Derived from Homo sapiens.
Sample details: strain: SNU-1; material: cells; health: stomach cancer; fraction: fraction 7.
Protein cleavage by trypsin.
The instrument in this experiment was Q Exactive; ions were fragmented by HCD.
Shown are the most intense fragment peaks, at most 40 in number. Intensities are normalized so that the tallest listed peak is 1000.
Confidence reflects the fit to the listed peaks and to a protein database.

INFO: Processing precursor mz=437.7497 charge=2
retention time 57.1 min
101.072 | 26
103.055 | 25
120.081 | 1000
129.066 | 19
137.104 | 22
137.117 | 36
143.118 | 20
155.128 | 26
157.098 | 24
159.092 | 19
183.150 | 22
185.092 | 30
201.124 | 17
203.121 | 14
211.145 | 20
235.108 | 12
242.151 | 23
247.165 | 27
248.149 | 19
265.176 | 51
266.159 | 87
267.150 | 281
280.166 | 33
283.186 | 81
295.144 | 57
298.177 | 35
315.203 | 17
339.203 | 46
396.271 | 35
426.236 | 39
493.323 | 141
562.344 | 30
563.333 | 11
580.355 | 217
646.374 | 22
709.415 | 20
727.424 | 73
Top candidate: FFSPLQK(+8.01) (0.99)
Chemical formula: C37[13C]6H63N7[15N]2O10
Theoretical neutral mass: 873.4840 Da
Mass error: +1.0 ppm
Share of listed intensity explained: 93%
Bonds covered: 6 of 6
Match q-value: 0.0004
Protein match: 2,4-dienoyl-CoA reductase [(3E)-enoyl-CoA-producing], mitochondrial (DECR1, Q16698)
Neutral mass: 873.485 Da
Order taken from the database: none
What each peak is:
101.072 | 26 = imm. Q
103.055 | 25 = ?
120.081 | 1000 = imm. F
129.066 | 19 = ?
137.104 | 22 = ?
137.117 | 36 = y1-H2O
143.118 | 20 = ?
155.128 | 26 = y1
157.098 | 24 = int SP-CO
159.092 | 19 = ?
183.150 | 22 = int PL-CO
185.092 | 30 = int SP
201.124 | 17 = ?
203.121 | 14 = ?
211.145 | 20 = int PL
235.108 | 12 = int FS
242.151 | 23 = int LQ
247.165 | 27 = y4²⁺
248.149 | 19 = ?
265.176 | 51 = y2-H2O
266.159 | 87 = y2-NH3
267.150 | 281 = a2
280.166 | 33 = int SPL-H2O
283.186 | 81 = y2
295.144 | 57 = b2
298.177 | 35 = int SPL
315.203 | 17 = ?
339.203 | 46 = int PLQ
396.271 | 35 = y3
426.236 | 39 = int SPLQ
493.323 | 141 = y4
562.344 | 30 = y5-H2O
563.333 | 11 = y5-NH3
580.355 | 217 = y5
646.374 | 22 = ?
709.415 | 20 = y6-H2O
727.424 | 73 = y6